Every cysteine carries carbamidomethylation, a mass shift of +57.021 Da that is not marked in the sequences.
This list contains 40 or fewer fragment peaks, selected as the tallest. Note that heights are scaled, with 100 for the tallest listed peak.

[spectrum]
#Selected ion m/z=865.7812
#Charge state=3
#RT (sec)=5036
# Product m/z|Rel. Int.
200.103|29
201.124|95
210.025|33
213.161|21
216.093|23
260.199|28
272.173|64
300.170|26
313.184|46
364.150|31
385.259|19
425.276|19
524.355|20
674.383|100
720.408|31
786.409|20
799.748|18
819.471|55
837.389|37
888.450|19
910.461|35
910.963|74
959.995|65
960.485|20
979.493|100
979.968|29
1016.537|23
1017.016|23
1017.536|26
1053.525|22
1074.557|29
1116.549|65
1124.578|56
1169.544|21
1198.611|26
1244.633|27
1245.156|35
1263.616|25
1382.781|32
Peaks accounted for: 272.173 (y2) | 385.259 (y3) | 720.408 (y6) | 819.471 (y7) | 979.493 (y8) | 1116.549 (y9) | 1263.616 (y10) | 910.461 (y15++) | 959.995 (y16++) | 1016.537 (y17++) | 1124.578 (y19++) | 201.124 (b2) | 213.161 (int. LV) | 364.150 (int. FTD) | 910.963 (y15++ M+1)
Proposed peptide: SLFTDLVAEKDLFHCVSFTLPR
Assignment confidence: confident, 99%
Formula: C119H183N29O34S | Precursor mass error: +0.6 ppm | Share of listed intensity explained: 52% | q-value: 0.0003 | Protein's organism: Homo sapiens | Neutral mass: 2594.322 Da | Residues the ladder does not order: S1-L2, T4-D5, A8-L12, S17-T19, P21-R22

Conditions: This sample is of Homo sapiens origin. Recorded for this sample: material: depleted plasma; treatment: adalimumab; clinical group: axial spondyloarthritis, responder. Peptides were produced with trypsin as the protease. The spectra were recorded on Q Exactive HF.